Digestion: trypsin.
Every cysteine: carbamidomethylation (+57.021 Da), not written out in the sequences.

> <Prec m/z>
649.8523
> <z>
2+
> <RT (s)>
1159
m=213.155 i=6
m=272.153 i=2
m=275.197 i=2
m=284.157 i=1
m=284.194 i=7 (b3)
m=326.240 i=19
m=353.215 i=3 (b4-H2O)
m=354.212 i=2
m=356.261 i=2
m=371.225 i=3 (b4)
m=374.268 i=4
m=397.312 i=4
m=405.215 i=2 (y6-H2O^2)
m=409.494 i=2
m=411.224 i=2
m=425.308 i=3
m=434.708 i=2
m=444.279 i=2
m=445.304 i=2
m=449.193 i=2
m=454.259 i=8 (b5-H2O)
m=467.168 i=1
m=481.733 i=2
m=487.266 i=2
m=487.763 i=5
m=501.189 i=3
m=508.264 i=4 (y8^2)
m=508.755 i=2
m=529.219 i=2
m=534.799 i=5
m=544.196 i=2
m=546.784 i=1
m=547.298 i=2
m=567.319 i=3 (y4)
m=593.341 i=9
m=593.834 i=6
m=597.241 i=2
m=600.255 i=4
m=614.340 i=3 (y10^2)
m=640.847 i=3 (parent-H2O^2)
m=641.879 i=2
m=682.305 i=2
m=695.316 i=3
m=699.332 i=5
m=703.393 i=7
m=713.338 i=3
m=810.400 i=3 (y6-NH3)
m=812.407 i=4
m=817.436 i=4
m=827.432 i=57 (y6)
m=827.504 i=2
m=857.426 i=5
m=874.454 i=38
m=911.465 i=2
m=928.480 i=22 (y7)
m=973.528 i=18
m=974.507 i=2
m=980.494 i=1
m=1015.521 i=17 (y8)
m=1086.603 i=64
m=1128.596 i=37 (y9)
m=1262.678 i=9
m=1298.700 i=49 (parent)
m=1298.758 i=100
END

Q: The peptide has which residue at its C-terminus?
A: The residue is arginine (R).

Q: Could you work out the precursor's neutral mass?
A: Evaluating 2 × (m/z − 1.00728) gives 1297.690 Da.

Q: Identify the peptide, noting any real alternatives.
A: AVISTPYTYKR
Estimated probability: 99%
Probably co-isolated: VILVGNEEAVKK/2 at m/z 649.88, with b3 326.240, b4 425.308, y6 703.393, y7 817.436, y8 874.454, y9 973.528, y10 1086.603